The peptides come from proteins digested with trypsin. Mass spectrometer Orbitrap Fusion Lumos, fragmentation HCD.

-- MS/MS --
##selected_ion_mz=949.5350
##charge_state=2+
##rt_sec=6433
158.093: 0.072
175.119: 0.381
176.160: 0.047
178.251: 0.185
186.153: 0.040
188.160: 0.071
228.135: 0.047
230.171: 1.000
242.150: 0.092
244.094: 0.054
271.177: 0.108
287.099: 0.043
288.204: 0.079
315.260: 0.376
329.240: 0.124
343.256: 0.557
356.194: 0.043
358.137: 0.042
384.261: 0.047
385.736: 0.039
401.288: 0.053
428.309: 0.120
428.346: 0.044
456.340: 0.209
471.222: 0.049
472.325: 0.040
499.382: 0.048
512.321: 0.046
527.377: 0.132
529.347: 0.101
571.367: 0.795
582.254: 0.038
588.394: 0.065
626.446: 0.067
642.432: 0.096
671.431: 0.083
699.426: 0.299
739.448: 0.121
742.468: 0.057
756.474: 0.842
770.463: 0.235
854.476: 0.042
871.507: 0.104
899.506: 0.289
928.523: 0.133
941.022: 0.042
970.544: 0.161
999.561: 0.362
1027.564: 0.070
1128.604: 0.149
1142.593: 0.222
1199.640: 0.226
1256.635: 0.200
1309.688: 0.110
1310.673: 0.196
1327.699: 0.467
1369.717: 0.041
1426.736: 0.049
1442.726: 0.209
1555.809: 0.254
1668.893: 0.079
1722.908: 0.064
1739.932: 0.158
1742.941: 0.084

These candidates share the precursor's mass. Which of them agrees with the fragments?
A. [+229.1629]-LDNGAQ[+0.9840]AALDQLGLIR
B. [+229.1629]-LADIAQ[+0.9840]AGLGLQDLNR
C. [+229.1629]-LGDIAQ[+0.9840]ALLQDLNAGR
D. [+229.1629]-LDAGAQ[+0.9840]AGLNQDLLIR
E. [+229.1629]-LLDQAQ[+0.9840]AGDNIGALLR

Result: E, [+229.1629]-LLDQAQ[+0.9840]AGDNIGALLR. Number of matched b and y ions: 5 for A, 7 for B, 7 for C, 8 for D and 27 for E.

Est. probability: 0.99
Annotation:
175.119	y1
288.204	y2
401.288	y3
472.325	y4
529.347	y5
642.432	y6
756.474	y7
871.507	y8
928.523	y9
999.561	y10
1128.604	y11
1199.640	y12
1327.699	y13
1442.726	y14
1555.809	y15
343.256	b1
456.340	b2
571.367	b3
699.426	b4
770.463	b5
899.506	b6
970.544	b7
1027.564	b8
1142.593	b9
1256.635	b10
1369.717	b11
1426.736	b12
158.093	y1-NH3
271.177	y2-NH3
384.261	y3-NH3
512.321	y5-NH3
739.448	y7-NH3
854.476	y8-NH3
1309.688	y13-H2O
1310.673	y13-NH3
315.260	a1
428.346	a2
671.431	a4
742.468	a5
941.022	precursor-NH3++
228.135	internal NI
242.150	internal IGA
244.094	internal DQ
287.099	internal GDN
356.194	internal NIGA
358.137	internal AGDN
230.171	tag ion